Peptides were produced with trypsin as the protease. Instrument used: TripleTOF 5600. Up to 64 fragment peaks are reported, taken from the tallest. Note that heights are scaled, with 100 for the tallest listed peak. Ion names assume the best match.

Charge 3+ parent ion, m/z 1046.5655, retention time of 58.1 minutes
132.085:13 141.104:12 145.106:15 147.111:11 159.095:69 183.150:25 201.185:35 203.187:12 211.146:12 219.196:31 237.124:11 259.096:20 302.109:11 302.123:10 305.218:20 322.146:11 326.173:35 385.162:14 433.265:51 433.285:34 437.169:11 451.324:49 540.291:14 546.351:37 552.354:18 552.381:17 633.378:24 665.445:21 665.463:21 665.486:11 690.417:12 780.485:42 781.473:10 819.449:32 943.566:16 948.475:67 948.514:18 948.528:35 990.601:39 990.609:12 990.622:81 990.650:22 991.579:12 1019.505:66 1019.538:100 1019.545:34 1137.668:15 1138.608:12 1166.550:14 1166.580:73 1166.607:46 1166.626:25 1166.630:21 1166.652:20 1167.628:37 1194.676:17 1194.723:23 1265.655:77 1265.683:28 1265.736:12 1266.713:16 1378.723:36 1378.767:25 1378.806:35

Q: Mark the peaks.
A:
451.324 y1 +K(+304.21)
665.445 y3 +LT
780.485 y4 +D
990.609 y6 +PI
1137.668 y7 +F
1194.723 y8 +G
433.265 b1 +(+304.21)-Q
546.351 b2 +L
633.378 b3 +S
690.417 b4 +G
819.449 b5 +E
948.475 b6 +E
1019.538 b7 +A
1166.607 b8 +F
1265.655 b9 +V
1378.767 b10 +L
1138.608 a8

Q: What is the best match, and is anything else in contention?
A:
  (+304.21)-QLSGEEAFVLWDTYGFPIDLTK(+304.21), probability 0.99

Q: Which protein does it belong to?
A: Alanine--tRNA ligase (Ahy_A03g016492, A0A445E3E5), residues 461 to 482.

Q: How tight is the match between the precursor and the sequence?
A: A theoretical m/z of 1046.5600 puts the error at +5.2 ppm.

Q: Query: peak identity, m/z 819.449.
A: The signal at m/z 819.449 is annotated b5: the first 5 residues (QLSGE), charge 1+.